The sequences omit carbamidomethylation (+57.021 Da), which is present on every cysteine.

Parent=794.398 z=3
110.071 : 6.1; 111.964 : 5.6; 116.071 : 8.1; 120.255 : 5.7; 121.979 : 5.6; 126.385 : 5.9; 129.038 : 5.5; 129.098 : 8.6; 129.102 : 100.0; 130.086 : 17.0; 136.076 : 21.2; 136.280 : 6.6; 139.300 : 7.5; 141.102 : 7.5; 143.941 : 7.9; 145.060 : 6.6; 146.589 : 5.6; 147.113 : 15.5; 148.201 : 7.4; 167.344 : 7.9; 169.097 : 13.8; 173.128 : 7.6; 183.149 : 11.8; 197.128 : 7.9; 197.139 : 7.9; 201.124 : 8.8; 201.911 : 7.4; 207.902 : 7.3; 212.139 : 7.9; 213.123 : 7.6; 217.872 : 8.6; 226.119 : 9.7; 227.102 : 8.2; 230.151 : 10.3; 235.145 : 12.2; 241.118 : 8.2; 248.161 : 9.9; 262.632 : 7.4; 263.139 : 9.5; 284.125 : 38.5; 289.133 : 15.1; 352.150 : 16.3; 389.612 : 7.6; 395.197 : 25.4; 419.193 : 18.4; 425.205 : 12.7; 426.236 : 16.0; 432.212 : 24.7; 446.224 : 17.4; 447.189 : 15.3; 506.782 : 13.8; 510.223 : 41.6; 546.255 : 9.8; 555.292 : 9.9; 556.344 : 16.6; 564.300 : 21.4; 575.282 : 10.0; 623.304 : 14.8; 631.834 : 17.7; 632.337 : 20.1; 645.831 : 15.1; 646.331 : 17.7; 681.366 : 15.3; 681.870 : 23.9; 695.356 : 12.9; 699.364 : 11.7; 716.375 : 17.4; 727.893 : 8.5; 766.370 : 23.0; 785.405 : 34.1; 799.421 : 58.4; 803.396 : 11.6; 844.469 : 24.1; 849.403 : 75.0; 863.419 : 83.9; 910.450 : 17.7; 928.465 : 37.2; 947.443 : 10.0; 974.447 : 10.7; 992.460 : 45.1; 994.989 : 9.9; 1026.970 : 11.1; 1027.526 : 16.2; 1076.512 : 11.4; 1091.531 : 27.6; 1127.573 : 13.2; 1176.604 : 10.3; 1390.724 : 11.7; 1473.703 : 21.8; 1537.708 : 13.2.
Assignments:
147.113: y1
248.161: y2
395.197: y3
510.223: y4
623.304: y5
766.370: y6
863.419: y7
432.212: y7^2
992.460: y8
1091.531: y9
1537.708: y13
1026.970: y17^2
1076.512: y18^2
230.151: b2
556.344: b5
716.375: b6
844.469: b7
506.782: b9^2
1127.573: b10
564.300: b10^2
645.831: b11^2
695.356: b12^2
129.102: y1-H2O
130.086: y1-NH3
116.071: y2-NH3^2
446.224: y4-CH4SO
799.421: y7-CH4SO
928.465: y8-CH4SO
974.447: y8-H2O
1027.526: y9-CH4SO
1473.703: y13-CH4SO
994.989: y17-CH4SO^2
212.139: b2-H2O
213.123: b2-NH3
426.236: b4-NH3
555.292: b10-H2O^2
141.102: internal PA-CO
169.097: internal PA
173.128: internal TV-CO
201.124: internal TV
227.102: internal EP
235.145: internal YV-CO
241.118: internal PE(+14.02)
263.139: internal YV
284.125: internal PAD
289.133: internal CK
447.189: internal PADY
546.255: internal PADYV
136.076: immonium Y
646.331: b11^2 13C
ID: KTVNLCKPADYVEPE(+14.02)IDM(+15.99)TK - 75% or KTVNLCKPADYVE(+14.02)PEIDM(+15.99)TK - 15%
The fragments leave the site open.
Measured neutral mass: 2380.172 Da

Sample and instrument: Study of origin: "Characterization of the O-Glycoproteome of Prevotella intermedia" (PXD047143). The sample is from Prevotella intermedia ATCC 25611 = DSM 20706. Experimental condition: strain: ATCC 25611. Proteins were subjected to digestion with trypsin. Instrument = Orbitrap Fusion Lumos.